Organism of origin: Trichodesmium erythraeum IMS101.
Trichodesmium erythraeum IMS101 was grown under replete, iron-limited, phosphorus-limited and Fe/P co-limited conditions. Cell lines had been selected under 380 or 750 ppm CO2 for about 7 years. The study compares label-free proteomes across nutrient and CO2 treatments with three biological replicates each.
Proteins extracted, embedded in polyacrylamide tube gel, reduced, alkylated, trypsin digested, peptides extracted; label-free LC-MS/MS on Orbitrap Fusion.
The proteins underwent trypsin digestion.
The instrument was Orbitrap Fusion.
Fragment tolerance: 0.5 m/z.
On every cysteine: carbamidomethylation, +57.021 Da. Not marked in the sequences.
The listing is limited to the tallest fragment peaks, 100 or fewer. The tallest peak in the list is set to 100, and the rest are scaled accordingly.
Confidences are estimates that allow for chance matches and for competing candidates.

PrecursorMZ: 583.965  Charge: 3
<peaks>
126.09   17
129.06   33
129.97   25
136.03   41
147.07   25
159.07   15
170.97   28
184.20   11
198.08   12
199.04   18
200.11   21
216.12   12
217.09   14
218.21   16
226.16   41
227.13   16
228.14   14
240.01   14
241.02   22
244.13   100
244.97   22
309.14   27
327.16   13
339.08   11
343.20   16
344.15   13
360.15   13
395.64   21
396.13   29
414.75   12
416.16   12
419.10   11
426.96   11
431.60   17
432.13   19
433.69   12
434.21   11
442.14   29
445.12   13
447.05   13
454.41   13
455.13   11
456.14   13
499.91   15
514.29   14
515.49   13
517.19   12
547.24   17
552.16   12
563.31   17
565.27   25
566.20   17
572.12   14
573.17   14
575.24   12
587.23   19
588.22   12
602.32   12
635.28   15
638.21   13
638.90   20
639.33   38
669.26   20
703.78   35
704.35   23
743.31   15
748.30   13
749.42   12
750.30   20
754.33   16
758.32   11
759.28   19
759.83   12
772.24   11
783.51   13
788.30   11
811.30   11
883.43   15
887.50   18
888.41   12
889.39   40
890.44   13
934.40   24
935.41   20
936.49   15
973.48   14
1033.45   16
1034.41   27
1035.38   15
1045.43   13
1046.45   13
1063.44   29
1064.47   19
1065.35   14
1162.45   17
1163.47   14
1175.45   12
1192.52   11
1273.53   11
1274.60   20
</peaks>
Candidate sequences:
- ESQEFRPQLYEVPK	99%
Formula: C79H120N20O25
Calculated mass: 1748.8733 Da
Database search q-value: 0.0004
Assignments: {"y1": 147.07, "y2": 244.13, "y3": 343.20, "y5": 635.28, "y6": 748.30, "y8": 973.48, "y9++": 565.27, "y10++": 639.33, "y11++": 703.78, "b2": 217.09, "b11++": 704.35, "y1-H2O": 129.06, "y2-H2O": 226.16, "b2-H2O": 199.04, "b3-H2O": 327.16, "b4-H2O": 456.14, "immonium Y": 136.03}